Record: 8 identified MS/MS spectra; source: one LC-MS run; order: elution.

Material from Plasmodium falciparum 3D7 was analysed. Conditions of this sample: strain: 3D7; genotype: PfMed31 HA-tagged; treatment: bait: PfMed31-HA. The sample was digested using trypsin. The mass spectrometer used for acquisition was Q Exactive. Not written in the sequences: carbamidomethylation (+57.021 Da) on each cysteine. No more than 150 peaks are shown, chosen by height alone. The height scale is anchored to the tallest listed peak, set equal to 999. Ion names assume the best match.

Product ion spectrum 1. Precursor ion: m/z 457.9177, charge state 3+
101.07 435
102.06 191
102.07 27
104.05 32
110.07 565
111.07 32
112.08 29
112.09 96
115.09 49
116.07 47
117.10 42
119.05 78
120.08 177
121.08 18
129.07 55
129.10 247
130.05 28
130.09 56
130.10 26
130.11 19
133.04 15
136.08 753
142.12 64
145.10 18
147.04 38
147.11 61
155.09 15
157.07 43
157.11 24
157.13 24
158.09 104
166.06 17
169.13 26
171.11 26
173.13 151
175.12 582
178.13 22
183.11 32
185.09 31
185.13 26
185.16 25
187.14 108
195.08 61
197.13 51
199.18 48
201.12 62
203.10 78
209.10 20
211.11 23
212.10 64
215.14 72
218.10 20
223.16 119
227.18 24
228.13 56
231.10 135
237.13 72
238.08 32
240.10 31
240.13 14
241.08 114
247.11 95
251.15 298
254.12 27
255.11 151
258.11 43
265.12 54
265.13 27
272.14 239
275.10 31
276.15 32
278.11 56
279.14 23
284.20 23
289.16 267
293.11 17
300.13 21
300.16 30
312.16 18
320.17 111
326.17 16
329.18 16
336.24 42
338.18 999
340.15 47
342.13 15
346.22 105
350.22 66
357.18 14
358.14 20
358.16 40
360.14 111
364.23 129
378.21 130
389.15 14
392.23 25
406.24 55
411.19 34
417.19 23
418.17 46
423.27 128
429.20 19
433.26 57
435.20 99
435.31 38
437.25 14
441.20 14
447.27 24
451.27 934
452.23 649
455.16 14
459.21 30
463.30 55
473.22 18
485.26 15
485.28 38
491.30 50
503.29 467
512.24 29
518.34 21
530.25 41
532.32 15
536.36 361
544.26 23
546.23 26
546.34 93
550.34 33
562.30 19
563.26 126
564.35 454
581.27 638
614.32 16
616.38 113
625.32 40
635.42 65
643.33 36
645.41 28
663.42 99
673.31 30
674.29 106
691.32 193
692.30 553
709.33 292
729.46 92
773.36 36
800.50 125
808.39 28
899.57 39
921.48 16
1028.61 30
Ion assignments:
101.07 Q immonium
102.06 E immonium
102.07 Q immonium iso1
110.07 H immonium
111.07 H immonium iso1
112.09 R-NH3 immonium
136.08 Y immonium
157.11 y1-H2O
158.09 y1-NH3
173.13 a2
175.12 y1
183.11 b2-H2O
199.18 int. LI-CO
201.12 b2
218.10 y3-NH3 2+
223.16 int. HL-CO
227.18 int. LI
228.13 int. VQ
237.13 int. VH
240.10 int. QE-H2O
251.15 int. HL
258.11 int. QE
265.12 int. EY-CO
272.14 y2-NH3
275.10 int. EY-H2O
278.11 int. YN
289.16 y2
293.11 int. EY
320.17 b3-H2O
338.18 b3
350.22 int. VHL
357.18 int. VQE
364.23 int. HLI
423.27 a4
433.26 b4-H2O
435.20 y3-NH3
451.27 b4
452.23 y3
463.30 int. VHLI
536.36 a5
546.34 b5-H2O
563.26 y4-H2O
564.35 b5
581.27 y4
635.42 a6
645.41 b6-H2O
663.42 b6
691.32 y5-H2O
692.30 y5-NH3
709.33 y5
808.39 y6
921.48 y7
Peptide: TVHLIVQEYNR
Chance of being right: 99%
Modified residues: none | Calculated mass: 1370.7306 Da | Bonds covered: 9 of 10

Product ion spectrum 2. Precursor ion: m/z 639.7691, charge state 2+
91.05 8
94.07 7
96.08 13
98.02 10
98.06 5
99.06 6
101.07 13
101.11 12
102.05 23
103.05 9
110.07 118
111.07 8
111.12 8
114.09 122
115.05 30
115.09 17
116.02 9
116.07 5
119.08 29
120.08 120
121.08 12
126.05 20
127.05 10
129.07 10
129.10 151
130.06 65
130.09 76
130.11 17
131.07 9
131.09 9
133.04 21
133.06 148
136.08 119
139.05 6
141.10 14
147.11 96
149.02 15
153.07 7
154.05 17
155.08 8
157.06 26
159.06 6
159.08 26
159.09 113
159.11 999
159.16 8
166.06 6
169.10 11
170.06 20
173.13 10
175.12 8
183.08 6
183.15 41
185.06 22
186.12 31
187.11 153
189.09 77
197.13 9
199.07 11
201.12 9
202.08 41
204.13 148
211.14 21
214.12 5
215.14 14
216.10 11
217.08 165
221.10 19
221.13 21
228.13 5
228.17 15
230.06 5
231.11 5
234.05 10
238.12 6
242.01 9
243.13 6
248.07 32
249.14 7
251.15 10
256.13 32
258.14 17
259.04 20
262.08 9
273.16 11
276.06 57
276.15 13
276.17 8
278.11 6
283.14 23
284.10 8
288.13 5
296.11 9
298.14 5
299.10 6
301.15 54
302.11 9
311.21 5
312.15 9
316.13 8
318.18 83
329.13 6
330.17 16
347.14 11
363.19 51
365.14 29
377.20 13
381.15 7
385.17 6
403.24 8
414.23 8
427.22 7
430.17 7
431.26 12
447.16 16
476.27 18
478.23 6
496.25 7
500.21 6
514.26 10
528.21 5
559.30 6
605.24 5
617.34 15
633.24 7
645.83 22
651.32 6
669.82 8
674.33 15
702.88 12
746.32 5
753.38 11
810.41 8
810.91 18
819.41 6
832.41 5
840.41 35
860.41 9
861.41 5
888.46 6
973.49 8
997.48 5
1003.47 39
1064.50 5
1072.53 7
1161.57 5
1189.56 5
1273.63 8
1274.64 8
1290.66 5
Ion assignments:
101.11 K immonium
102.05 E immonium
129.10 y1-H2O
130.09 y1-NH3
130.11 y1-H2O iso1
131.09 y1-NH3 iso1
133.04 C(cam) immonium
136.08 Y immonium
147.11 y1
248.07 a2
258.14 y2-H2O
276.06 b2
276.15 y2
363.19 y3
476.27 y4
753.38 y6
840.41 y7
1003.47 y8
Peptide: DCYSNYLSEK
Chance of being right: 90%
Modified residues: only the fixed ones | Calculated mass: 1277.5234 Da | Bonds covered: 7 of 9

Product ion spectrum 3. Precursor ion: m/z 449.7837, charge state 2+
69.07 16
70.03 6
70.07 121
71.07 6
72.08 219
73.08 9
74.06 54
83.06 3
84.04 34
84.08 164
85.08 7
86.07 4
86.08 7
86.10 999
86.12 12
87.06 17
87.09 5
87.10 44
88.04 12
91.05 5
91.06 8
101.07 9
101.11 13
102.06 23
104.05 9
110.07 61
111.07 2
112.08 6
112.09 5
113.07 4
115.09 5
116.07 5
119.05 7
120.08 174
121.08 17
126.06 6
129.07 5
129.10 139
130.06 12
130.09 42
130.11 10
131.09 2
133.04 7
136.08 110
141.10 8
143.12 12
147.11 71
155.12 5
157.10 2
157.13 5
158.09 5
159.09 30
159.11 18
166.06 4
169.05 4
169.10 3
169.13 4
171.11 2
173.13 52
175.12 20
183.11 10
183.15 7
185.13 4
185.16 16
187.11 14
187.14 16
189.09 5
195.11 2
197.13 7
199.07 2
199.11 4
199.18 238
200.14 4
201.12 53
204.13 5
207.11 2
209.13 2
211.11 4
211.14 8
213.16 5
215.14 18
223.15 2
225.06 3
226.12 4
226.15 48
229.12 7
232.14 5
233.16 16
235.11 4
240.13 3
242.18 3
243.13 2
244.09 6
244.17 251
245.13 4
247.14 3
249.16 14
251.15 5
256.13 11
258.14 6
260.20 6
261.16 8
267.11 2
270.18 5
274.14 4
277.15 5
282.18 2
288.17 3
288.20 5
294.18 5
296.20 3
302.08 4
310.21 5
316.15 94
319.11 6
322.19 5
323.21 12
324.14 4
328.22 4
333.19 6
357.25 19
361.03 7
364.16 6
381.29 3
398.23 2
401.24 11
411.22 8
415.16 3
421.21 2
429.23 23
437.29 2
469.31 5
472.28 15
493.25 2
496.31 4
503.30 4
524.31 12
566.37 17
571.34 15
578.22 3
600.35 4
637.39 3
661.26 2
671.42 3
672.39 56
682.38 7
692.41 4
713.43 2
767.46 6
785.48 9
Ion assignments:
70.07 P immonium
71.07 P immonium iso1
72.08 V immonium
73.08 V immonium iso1
74.06 T immonium
84.08 K-NH3 immonium
85.08 K-NH3 immonium iso1
86.10 L/I immonium
88.04 D immonium
101.11 K immonium
129.10 y1-H2O
130.09 y1-NH3
130.11 y1-H2O iso1
131.09 y1-NH3 iso1
147.11 y1
173.13 int. TV-CO
183.11 int. TV-H2O
183.15 int. IP-CO
187.14 int. LT-CO
197.13 int. LT-H2O
199.18 a2
201.12 int. TV
211.14 int. IP
215.14 int. LT
226.15 y2-H2O
229.12 int. DI
244.17 y2
310.21 b3-H2O
316.15 int. TVD
328.22 b3
357.25 y3
429.23 int. LTVD
472.28 y4
524.31 b5-H2O
571.34 y5
637.39 b6-H2O
672.39 y6
767.46 y7-H2O
785.48 y7
Peptide: LLTVDIPK
Chance of being right: 99%
Modified residues: none | Calculated mass: 897.5535 Da | Bonds covered: 7 of 7

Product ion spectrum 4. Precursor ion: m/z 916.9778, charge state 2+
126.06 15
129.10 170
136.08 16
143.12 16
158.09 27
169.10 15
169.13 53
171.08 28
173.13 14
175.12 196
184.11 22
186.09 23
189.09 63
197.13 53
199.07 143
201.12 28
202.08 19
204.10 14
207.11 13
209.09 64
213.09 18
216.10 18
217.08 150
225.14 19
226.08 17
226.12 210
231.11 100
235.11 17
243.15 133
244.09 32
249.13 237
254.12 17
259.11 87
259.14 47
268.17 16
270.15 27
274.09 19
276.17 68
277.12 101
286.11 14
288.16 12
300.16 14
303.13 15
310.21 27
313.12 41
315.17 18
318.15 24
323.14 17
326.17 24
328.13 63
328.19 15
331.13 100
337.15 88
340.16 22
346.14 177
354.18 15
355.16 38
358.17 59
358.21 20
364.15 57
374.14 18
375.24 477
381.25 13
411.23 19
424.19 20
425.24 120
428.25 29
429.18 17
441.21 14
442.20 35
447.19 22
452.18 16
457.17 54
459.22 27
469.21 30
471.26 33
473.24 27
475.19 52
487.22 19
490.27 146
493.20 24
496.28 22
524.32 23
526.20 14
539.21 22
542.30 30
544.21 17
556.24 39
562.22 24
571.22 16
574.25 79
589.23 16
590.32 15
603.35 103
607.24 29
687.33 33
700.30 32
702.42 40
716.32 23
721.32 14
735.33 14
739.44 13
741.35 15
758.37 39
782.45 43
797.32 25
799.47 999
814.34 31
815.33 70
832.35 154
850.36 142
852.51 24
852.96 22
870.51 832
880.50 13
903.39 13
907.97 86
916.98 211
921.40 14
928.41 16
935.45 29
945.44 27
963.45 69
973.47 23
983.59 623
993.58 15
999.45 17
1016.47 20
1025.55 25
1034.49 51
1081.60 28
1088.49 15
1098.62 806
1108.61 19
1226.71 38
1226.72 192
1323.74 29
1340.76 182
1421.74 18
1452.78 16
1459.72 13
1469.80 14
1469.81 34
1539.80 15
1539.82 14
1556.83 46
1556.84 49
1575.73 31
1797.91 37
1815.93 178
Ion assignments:
158.09 y1-NH3
169.10 int. AP
169.13 int. PV-CO
173.13 int. VT-CO
175.12 y1
189.09 int. SE-CO
197.13 int. PV
199.07 int. SE-H2O
201.12 int. VT
207.11 int. FS-CO
216.10 int. EN-CO
217.08 int. SE
226.08 int. EN-H2O
235.11 int. FS
243.15 int. NK
244.09 int. EN
249.13 a2
259.11 b2-H2O
259.14 y2-NH3
268.17 int. APV
276.17 y2
277.12 b2
300.16 int. DIA
310.21 int. PVI
313.12 int. SEN-H2O
328.19 int. VID
331.13 int. SEN
346.14 b3-H2O
358.17 int. NKD
358.21 y3-NH3
364.15 b3
375.24 y3
381.25 int. IAPV
425.24 int. PVID
428.25 int. KDIA
459.22 int. SENK
471.26 int. NKDI
473.24 y4-NH3
475.19 b4-H2O
487.22 int. ENKD
490.27 y4
493.20 b4
524.32 int. PVIDV
589.23 b5-H2O
603.35 y5
607.24 b5
702.42 y6
735.33 b6
782.45 y7-NH3
799.47 y7
832.35 b7-H2O
850.36 b7
870.51 y8
907.97 prec-H2O 2+
916.98 prec 2+
935.45 a8
945.44 b8-H2O
963.45 b8
983.59 y9
1016.47 b9-H2O
1034.49 b9
1081.60 y10-NH3
1098.62 y10
1226.71 y11
1323.74 y12-NH3
1340.76 y12
1452.78 y13-NH3
1469.81 y13
1539.82 y14-NH3
1556.83 y14
Peptide: EFSENKDIAPVIDVTR
Chance of being right: 90%
Modified residues: none | Calculated mass: 1831.9316 Da | Bonds covered: 14 of 15

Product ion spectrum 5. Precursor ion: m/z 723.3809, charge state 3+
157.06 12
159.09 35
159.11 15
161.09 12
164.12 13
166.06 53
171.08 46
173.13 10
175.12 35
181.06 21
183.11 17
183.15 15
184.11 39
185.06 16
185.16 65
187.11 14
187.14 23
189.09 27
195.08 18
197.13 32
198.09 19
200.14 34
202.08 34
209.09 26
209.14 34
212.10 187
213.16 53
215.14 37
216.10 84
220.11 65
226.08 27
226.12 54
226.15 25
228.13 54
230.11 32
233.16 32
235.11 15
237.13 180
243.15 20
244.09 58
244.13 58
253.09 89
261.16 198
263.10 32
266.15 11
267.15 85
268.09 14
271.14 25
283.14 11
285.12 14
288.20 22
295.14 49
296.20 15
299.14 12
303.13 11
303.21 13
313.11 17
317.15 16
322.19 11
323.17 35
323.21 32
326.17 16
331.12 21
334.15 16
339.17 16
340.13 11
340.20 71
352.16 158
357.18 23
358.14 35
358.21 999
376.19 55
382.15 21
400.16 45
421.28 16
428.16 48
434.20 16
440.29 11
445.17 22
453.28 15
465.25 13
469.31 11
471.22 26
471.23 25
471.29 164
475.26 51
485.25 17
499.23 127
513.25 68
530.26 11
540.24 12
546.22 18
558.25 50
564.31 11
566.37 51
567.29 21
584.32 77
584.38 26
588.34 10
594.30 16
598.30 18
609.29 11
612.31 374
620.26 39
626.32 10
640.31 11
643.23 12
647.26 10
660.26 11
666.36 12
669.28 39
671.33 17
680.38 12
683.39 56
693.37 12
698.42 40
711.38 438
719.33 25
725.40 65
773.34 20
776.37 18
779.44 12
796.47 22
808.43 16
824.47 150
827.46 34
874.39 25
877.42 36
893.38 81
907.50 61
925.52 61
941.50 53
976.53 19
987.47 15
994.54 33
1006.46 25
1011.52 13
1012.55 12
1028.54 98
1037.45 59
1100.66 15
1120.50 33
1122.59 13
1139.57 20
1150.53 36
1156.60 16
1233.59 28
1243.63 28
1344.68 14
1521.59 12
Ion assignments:
161.09 int. TS-CO
171.08 int. TS-H2O
184.11 int. PN-CO
185.16 int. LV-CO
187.14 int. LT-CO
189.09 int. TS
197.13 int. LT-H2O
198.09 int. SQ-H2O
200.14 int. NL-CO
202.08 int. SN
209.14 a2
212.10 int. PN
213.16 int. LV
215.14 int. LT
216.10 int. SQ
226.08 int. NE-H2O
228.13 int. NL
235.11 int. DF-CO
237.13 b2
243.15 y2-H2O
244.09 int. NE
244.13 y2-NH3
253.09 int. HD
261.16 y2
263.10 int. DF
285.12 int. SQS-H2O
299.14 int. TSQ-H2O
303.13 int. SQS
313.11 int. SNE-H2O
317.15 int. TSQ
331.12 int. SNE
334.15 b3-H2O
339.17 int. ENL-H2O
340.13 int. NEN-H2O
340.20 y3-H2O
352.16 b3
357.18 int. ENL
358.14 int. NEN
358.21 y3
376.19 int. DFL
400.16 int. HDF
445.17 int. SNEN
453.28 y4-H2O
471.23 a4
471.29 y4
475.26 int. DFLV
499.23 b4
513.25 int. HDFL
584.32 a5
584.38 y5
594.30 b5-H2O
612.31 b5
683.39 a6
693.37 b6-H2O
698.42 y6
711.38 b6
796.47 a7
824.47 b7
827.46 y7
907.50 b8-H2O
925.52 b8
941.50 y8
994.54 b9-H2O
1011.52 b18 2+
1012.55 b9
1028.54 y9
1122.59 b10-H2O
1139.57 y10-NH3
1156.60 y10
1243.63 y11
1344.68 y12
Peptide: VHDFLVLTSQSNENLLPNK
Chance of being right: 99%
Modified residues: none | Calculated mass: 2167.1273 Da | Bonds covered: 17 of 18

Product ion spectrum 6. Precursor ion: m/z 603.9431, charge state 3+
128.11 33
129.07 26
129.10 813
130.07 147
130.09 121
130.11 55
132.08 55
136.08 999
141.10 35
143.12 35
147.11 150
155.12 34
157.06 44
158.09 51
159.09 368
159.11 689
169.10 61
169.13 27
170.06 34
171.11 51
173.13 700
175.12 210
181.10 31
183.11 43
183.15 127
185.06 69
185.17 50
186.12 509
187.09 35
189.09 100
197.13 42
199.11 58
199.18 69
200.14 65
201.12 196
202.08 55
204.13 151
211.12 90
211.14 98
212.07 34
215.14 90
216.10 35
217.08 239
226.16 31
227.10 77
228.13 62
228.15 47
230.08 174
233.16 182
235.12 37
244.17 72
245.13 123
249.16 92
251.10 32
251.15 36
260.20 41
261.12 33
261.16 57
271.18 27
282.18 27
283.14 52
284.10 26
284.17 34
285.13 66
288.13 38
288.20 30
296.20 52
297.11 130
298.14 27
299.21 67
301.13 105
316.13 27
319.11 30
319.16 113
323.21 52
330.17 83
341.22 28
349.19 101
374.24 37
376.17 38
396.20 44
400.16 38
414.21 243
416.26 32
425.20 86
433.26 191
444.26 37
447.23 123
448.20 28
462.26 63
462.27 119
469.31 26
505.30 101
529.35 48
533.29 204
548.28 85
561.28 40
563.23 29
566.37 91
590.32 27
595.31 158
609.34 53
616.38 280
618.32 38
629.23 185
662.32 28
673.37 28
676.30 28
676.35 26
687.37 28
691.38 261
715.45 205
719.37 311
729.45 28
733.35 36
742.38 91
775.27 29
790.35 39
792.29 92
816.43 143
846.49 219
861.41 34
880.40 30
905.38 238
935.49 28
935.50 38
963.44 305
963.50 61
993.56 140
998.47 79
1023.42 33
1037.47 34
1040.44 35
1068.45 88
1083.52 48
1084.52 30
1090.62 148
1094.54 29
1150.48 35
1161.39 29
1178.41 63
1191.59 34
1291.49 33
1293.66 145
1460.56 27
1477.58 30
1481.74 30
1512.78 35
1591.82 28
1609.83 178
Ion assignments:
136.08 Y immonium
249.16 a2
297.11 y2
396.20 b3-H2O
414.21 b3
425.20 y3
561.28 b4
595.31 y5
676.30 b5
742.38 y6
790.35 b6
905.38 b7
1040.44 a8
1068.45 b8
Peptide: IYHFDNDYFIGKYD
Chance of being right: 99%
Modified residues: none | Calculated mass: 1808.8046 Da | Bonds covered: 9 of 13

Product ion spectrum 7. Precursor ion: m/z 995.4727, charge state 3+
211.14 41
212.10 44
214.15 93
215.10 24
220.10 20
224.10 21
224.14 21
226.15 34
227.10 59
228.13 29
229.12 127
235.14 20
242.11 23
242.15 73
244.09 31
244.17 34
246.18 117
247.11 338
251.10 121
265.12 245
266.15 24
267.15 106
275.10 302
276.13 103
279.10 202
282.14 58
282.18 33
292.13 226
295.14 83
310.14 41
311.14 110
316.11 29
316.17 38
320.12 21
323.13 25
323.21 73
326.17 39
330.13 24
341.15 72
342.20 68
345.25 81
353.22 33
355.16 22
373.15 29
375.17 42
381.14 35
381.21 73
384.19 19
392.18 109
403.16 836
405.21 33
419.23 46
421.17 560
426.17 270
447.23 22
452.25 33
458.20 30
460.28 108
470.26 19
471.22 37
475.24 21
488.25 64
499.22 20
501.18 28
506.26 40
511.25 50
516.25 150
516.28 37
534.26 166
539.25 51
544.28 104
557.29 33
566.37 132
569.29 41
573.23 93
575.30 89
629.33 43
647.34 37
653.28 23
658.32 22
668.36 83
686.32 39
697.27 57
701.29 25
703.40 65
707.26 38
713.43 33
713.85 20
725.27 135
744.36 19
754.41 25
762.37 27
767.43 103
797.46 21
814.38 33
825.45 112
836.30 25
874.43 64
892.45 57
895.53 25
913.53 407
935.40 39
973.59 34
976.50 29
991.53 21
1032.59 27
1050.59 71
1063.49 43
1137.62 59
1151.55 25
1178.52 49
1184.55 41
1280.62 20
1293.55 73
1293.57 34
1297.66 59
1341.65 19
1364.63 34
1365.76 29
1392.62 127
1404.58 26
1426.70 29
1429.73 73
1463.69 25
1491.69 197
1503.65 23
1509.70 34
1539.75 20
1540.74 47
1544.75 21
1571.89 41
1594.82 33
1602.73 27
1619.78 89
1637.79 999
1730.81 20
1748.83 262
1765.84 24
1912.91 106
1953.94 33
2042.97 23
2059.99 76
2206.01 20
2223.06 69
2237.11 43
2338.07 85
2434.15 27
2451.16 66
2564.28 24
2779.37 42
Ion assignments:
211.14 int. PL
212.10 int. PN
214.15 int. QI-CO
215.10 int. DV
229.12 int. ID
242.15 int. QI
244.09 int. NE
246.18 y2
251.10 int. DY-CO
265.12 a2
267.15 int. FF-CO
275.10 b2-H2O
276.13 int. FQ
279.10 int. DY
292.13 int. YQ
295.14 int. FF
311.14 int. YF
323.13 int. PNE-H2O
330.13 int. DDV
341.15 int. PNE
342.20 int. IID
345.25 y3
392.18 int. IDY
403.16 b3-H2O
405.21 int. YQI
421.17 b3
426.17 int. DYF
460.28 y4
470.26 int. QIID
501.18 int. PNEC
506.26 a4
516.25 b4-H2O
534.26 b4
539.25 int. IDYF
557.29 y5-H2O
569.29 int. PLKDD
573.23 int. DYFF
575.30 y5
629.33 b5-H2O
647.34 b5
668.36 int. PLKDDV
703.40 y6
713.85 y12 2+
725.27 int. PNECSH
744.36 b6-H2O
762.37 b6
874.43 y15-H2O 2+
895.53 y8-H2O
913.53 y8
1032.59 y9-H2O
1050.59 y9
1137.62 y10
1280.62 y11-NH3
1297.66 y11
1426.70 y12
1540.74 y13
1619.78 y14-H2O
1637.79 y14
1748.83 y15-NH3
1912.91 y16
2042.97 y17-NH3
2059.99 y17
2206.01 y18-NH3
2223.06 y18
2338.07 y19
2434.15 y20-NH3
2451.16 y20
Peptide: EYQIIDYFFQPNECSHPLKDDVVK
Chance of being right: 99%
Modified residues: only the fixed ones | Calculated mass: 2983.4062 Da | Bonds covered: 18 of 23

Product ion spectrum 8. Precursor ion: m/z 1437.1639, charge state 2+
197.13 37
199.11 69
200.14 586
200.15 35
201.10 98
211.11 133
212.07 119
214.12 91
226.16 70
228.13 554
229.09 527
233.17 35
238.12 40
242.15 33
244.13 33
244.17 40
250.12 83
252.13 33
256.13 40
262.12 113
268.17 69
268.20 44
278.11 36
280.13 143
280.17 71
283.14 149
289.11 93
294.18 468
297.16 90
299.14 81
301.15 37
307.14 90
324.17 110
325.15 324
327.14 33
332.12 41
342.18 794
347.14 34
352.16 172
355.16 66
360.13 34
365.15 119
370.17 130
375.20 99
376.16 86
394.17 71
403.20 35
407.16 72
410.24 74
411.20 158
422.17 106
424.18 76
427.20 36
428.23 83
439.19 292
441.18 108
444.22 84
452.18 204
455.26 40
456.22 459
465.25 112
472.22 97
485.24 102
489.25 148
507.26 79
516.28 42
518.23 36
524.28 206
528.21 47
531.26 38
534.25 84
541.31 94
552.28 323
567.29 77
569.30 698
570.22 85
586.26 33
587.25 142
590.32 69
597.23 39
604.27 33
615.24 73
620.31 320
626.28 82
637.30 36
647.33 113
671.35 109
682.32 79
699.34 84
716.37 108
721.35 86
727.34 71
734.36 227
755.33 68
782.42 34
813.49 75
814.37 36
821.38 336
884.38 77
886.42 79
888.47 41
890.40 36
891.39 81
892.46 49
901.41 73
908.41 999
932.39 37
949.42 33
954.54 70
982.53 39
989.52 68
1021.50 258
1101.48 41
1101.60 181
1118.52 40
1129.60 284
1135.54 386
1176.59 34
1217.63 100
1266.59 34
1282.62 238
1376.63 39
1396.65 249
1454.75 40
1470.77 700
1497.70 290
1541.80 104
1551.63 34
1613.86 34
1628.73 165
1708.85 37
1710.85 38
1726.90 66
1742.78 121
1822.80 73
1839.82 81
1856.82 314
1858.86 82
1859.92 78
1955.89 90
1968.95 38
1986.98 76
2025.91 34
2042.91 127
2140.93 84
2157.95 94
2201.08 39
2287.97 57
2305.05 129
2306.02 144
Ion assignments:
200.14 a2
201.10 int. NN-CO
211.11 b2-NH3
214.12 int. VN
228.13 b2
229.09 int. NN
250.12 int. NY-CO
262.12 int. NF
278.11 int. NY
283.14 int. SVN-H2O
289.11 int. SSN
294.18 y2
299.14 int. YY-CO
301.15 int. SVN
324.17 b3-H2O
325.15 b3-NH3
327.14 int. YY
342.18 b3
347.14 int. NMT
360.13 int. NNM
365.15 int. SNY
375.20 int. NLF
376.16 int. NFN
428.23 a4
439.19 b4-NH3
441.18 int. NYY
452.18 int. SSNY
455.26 int. INNL
456.22 b4
489.25 int. NNLF
528.21 int. SNYY
541.31 a5
552.28 b5-NH3
569.30 b5
620.31 y4
699.34 b6-NH3
716.37 b6
734.36 y5
814.37 b7-NH3
821.38 y6
890.40 y7-H2O
891.39 y7-NH3
901.41 b8-NH3
908.41 y7
1021.50 y8
1118.52 y9-NH3
1135.54 y9
1282.62 y10
1376.63 b12
1396.65 y11
1497.70 y12
1628.73 y13
1742.78 y14
1856.82 y15
1955.89 y16
2025.91 y17-NH3
2042.91 y17
2140.93 y18-NH3
2157.95 y18
Peptide: NINNLFDSVNNMTNFNISSNYYFK
Chance of being right: 99%
Modified residues: none | Calculated mass: 2872.3126 Da | Bonds covered: 20 of 23